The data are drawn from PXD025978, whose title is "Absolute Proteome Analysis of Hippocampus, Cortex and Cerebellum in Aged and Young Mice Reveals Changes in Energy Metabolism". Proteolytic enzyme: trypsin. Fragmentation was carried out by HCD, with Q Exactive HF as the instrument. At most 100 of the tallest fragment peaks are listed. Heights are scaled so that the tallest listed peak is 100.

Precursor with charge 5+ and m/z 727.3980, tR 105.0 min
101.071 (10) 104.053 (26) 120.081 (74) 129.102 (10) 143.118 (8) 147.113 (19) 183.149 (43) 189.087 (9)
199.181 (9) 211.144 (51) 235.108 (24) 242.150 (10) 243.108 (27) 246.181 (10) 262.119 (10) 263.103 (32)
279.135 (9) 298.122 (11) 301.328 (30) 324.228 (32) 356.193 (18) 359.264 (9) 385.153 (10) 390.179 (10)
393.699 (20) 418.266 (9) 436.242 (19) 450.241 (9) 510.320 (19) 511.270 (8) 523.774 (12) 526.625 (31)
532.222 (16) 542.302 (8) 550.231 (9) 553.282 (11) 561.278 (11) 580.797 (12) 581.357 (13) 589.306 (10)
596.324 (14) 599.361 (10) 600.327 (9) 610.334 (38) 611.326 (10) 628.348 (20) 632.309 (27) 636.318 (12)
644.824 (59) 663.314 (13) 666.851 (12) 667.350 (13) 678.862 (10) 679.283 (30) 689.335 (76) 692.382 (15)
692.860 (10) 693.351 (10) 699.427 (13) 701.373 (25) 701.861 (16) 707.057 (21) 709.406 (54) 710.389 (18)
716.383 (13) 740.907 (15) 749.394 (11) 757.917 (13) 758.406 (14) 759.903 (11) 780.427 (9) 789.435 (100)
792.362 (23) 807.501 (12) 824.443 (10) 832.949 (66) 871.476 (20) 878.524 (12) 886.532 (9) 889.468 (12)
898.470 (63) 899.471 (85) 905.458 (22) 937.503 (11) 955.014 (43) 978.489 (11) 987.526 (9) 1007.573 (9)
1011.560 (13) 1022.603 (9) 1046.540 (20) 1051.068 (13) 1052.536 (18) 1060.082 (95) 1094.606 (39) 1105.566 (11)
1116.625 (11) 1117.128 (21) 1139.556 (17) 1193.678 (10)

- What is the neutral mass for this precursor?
  3631.954 Da, found by subtracting 1.00728 from the m/z and multiplying the difference by 5.

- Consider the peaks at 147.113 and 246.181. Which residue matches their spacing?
  The gap is 99.068, which matches valine (V), residue mass 99.068.

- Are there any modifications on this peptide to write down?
  No.

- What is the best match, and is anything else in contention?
  AREFGAGPLFNQILPLLMSPTLEDQERHLLVK
How sure: 99%

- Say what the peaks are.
  789.435 -> y13++, 1060.082 -> y18++, 899.471 -> b9, 689.335 -> b7, 120.081 -> imm. F, 832.949 -> y14++, 898.470 -> y15++, 644.824 -> b12++, 211.144 -> internal-PL, 955.014 -> y16++, 183.149 -> internal-PL-CO, 324.228 -> internal-ILP, 526.625 -> y13+++, 632.309 -> b6, 243.108 -> internal-NQ, 104.053 -> imm. M, 701.373 -> b13++, 1117.128 -> y19++ 13C, 707.057 -> y18+++, 393.699 -> b8++, 1046.540 -> b10, 871.476 -> a9, 147.113 -> y1, 356.193 -> internal-NQI, 740.907 -> y12++, 1051.068 -> y18-H2O++, 757.917 -> b14++, 1011.560 -> y17++, 580.797 -> b11++, 636.318 -> b12-NH3++, 889.468 -> y15-H2O++, 523.774 -> b10++, 1116.625 -> y19++, 749.394 -> b14-NH3++, 561.278 -> b5, 692.860 -> b13-NH3++, 824.443 -> y14-NH3++, 246.181 -> y2, 262.119 -> internal-FN, 242.150 -> internal-QI, 101.071 -> imm. Q, 390.179 -> internal-FNQ, 129.102 -> y1-H2O, 450.241 -> b9++, 359.264 -> y3, 1022.603 -> y8, 780.427 -> y13-H2O++, 542.302 -> internal-PLLMS

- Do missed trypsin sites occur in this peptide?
  2 missed, following R2 and R27.

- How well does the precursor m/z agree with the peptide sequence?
  The deviation from the calculated m/z of 727.3982 is -0.3 ppm.

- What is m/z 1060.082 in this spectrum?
  The signal at m/z 1060.082 corresponds to y18++, namely the last 18 residues (PLLMSPTLEDQERHLLVK), charge 2+.